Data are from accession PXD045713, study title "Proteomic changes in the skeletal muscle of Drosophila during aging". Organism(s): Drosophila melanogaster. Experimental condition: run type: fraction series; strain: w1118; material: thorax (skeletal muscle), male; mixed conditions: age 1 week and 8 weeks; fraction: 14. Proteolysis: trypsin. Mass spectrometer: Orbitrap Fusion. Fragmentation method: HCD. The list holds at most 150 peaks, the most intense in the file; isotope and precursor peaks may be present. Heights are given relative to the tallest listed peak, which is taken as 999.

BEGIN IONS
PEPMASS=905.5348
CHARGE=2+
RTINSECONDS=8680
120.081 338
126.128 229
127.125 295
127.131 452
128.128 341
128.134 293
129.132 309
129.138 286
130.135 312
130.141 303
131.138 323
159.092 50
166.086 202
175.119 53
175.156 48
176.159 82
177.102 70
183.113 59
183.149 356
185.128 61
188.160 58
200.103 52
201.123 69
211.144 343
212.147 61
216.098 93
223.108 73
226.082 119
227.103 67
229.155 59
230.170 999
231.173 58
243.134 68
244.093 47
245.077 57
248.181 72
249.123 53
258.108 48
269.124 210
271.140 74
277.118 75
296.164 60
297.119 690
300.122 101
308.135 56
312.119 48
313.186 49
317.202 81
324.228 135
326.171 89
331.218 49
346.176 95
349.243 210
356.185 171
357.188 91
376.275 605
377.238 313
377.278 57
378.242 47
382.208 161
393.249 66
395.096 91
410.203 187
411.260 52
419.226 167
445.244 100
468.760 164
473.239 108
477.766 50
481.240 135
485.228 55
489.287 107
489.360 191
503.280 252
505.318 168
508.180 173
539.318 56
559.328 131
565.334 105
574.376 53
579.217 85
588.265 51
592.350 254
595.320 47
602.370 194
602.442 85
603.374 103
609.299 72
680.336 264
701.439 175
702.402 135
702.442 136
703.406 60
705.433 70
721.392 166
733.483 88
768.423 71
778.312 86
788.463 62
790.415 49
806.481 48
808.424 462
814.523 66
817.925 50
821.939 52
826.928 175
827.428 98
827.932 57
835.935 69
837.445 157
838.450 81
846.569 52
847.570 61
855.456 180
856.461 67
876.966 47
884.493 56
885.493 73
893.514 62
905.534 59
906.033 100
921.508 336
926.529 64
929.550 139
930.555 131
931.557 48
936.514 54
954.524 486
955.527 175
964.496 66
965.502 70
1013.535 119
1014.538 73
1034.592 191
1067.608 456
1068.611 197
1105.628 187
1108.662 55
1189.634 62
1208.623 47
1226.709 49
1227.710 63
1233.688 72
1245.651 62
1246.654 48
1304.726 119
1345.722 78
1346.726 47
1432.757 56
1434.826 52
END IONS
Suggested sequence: [TMT6plex]-FPIDFDLMILK[TMT6plex]
Conf.: 0.90
Close rivals: nothing close
Mods: a TMT 6/10/11-plex tag on the N-terminus and a TMT 6/10/11-plex tag on K11
Molecular formula: C82[13C]8H142N14[15N]2O20S
Theoretical neutral mass: 1809.0516 Da
Precursor error: +1.9 ppm
Share of listed intensity explained: 33%
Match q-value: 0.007
Protein match: Intermembrane lipid transfer protein Vps13 (Vps13, A1Z713)
Location: 2745-2755
Observed mass: 1809.055 Da
Identified fragments: 376.275 is y1 | 489.360 is y2 | 602.442 is y3 | 733.483 is y4 | 846.569 is y5 | 1108.662 is y7 | 377.238 is b1 | 702.402 is b4 | 964.496 is b6 | 1208.623 is b8 | 349.243 is a1 | 905.534 is prec++ | 120.081 is F immonium | 230.170 is whole tag | 126.128 is reporter ion | 127.125 is reporter ion | 127.131 is reporter ion | 128.128 is reporter ion | 128.134 is reporter ion | 129.132 is reporter ion | 129.138 is reporter ion | 130.135 is reporter ion | 130.141 is reporter ion | 131.138 is reporter ion | 231.173 is whole tag M+1 | 377.278 is y1 M+1 | 378.242 is b1 M+1 | 703.406 is b4 M+1 | 906.033 is prec++ M+1 | 965.502 is b6 M+1